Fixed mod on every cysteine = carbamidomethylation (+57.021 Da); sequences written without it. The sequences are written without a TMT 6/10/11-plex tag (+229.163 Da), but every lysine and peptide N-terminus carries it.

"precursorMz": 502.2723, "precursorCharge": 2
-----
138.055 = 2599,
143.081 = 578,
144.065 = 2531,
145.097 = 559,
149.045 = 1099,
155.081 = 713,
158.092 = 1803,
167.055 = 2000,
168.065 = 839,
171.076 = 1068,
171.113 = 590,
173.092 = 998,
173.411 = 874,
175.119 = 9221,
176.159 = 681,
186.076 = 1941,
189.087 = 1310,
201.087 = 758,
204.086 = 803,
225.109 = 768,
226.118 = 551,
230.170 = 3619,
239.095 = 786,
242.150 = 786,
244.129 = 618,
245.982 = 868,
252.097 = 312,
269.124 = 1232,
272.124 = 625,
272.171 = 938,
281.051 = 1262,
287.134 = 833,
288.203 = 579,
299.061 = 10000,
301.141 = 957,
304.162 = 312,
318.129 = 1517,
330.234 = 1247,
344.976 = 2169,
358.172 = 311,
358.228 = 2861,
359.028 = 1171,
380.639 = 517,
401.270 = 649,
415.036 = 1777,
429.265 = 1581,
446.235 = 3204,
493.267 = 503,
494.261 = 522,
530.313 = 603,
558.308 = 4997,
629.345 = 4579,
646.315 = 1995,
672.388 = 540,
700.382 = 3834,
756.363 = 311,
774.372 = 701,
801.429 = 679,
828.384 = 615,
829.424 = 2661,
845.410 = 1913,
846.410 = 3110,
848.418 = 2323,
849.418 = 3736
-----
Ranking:
- QAEAAER [95%]
Mods: only the fixed ones; Calculated monoisotopic mass: 1002.5297 Da; Precursor mass error: +0.3 ppm; Bonds covered: 6 of 6; Species: Homo sapiens; Neutral mass: 1002.530 Da
Identified fragments: [(175.119, "y1"), (304.162, "y2"), (446.235, "y4"), (646.315, "y6"), (358.228, "b1"), (429.265, "b2"), (558.308, "b3"), (629.345, "b4"), (700.382, "b5"), (829.424, "b6"), (158.092, "y1-NH3"), (287.134, "y2-NH3"), (358.172, "y3-NH3"), (330.234, "a1"), (401.270, "a2"), (530.313, "a3"), (672.388, "a5"), (801.429, "a6"), (493.267, "prec-H2O^2"), (272.124, "int AEA"), (230.170, "intact tag")]

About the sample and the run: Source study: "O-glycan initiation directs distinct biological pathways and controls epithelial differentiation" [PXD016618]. In terms of species, the sample is from Homo sapiens. Reduction, alkylation, tryptic digestion, neuraminidase desialylation, TMT10plex labelling of wild type and GALNT1/2/3 knockout clones, Jacalin lectin weak affinity enrichment, high pH fractionation; nanoLC on Orbitrap Fusion with HCD/ETD fragmentation. Enzyme: trypsin.